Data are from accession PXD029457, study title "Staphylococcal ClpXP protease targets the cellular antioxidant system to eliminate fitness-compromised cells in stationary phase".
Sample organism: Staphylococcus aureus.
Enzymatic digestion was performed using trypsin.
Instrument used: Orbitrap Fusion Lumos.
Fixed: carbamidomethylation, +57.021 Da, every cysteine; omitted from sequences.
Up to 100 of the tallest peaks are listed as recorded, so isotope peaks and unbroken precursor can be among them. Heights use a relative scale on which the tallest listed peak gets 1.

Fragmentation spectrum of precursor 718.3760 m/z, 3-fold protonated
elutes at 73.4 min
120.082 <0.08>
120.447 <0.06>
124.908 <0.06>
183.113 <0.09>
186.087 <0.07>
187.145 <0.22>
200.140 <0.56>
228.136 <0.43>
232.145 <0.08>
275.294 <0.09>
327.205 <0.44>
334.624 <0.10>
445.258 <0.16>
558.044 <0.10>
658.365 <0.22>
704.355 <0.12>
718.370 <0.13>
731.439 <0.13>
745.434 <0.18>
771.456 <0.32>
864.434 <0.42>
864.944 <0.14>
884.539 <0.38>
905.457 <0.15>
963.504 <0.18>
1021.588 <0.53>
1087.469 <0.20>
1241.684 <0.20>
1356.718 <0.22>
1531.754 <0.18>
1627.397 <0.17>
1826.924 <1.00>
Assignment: NLVVGANEDGYHLINVNVGR
Conf.: 99%
Molecular formula: C93H149N29O30
Cleavages seen: 11 of 19
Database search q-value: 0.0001
Protein match: Proline--tRNA ligase (proS, Q99UK9)
Residues the ladder does not order: N1-L2, G5-E8, G10-Y11, N15-V16, N17-V18, G19-R20
Fragment annotation: y2 232.145; y4 445.258; y6 658.365; y7 771.456; y8 884.539; y9 1021.588; y11 1241.684; y12 1356.718; y16^2+ 864.434; y17 1826.924; y18^2+ 963.504; b2 228.136; b3 327.205; y17-NH3^2+ 905.457; a2 200.140; int(AN) 186.087